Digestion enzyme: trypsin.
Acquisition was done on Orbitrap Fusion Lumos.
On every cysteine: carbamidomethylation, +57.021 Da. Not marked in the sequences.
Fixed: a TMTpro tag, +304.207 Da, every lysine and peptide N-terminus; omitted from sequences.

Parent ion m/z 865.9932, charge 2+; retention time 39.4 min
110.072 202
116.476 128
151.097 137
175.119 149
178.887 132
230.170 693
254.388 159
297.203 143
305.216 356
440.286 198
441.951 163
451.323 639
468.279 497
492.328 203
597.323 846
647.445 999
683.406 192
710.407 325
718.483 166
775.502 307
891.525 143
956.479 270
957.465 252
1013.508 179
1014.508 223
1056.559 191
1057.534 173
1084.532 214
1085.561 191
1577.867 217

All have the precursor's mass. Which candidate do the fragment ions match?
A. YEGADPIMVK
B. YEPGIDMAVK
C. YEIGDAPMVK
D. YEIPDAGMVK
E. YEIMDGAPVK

Candidate E: YEIMDGAPVK.

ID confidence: very high
Assigned peaks:
ion	m/z
y1 +K	451.323
y3 +PV	647.445
y4 +A	718.483
y5 +G	775.502
b1 +Y	468.279
b2 +E	597.323
b3 +I	710.407
b5 +MD	956.479
b6 +G	1013.508
b7 +A	1084.532
a1	440.286
tag ion	305.216
b6 iso1	1014.508